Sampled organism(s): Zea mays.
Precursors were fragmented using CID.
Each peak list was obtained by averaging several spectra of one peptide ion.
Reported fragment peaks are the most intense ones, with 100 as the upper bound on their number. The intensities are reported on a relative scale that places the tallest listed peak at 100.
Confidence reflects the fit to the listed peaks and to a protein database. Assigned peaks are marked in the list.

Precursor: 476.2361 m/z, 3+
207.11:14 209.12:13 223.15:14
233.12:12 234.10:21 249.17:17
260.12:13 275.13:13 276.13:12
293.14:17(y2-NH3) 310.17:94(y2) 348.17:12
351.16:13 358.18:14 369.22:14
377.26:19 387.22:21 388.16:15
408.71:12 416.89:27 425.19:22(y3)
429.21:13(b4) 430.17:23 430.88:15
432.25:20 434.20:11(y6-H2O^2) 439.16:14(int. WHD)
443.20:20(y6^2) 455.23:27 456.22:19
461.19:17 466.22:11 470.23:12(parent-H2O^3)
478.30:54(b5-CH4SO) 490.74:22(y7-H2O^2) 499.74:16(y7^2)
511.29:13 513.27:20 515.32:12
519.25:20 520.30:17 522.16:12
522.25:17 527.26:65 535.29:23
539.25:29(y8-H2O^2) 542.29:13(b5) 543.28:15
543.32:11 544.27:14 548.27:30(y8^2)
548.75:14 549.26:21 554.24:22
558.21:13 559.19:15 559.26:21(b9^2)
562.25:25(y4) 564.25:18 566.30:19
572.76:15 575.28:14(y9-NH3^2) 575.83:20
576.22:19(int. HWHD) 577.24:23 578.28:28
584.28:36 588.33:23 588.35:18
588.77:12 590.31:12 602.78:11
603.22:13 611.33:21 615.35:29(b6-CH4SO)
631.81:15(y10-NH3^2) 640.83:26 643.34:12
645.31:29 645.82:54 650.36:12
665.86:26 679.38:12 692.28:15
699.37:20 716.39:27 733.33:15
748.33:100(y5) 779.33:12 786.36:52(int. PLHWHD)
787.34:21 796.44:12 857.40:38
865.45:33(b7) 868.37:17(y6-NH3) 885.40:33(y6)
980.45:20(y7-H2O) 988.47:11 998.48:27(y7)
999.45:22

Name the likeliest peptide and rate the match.
1. M(+15.99)LAPLHWHDYK [99%]

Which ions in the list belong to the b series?
b4, b5, b7 and b9.

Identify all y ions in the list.
y2, y3, y4, y5, y6, y7 and y8.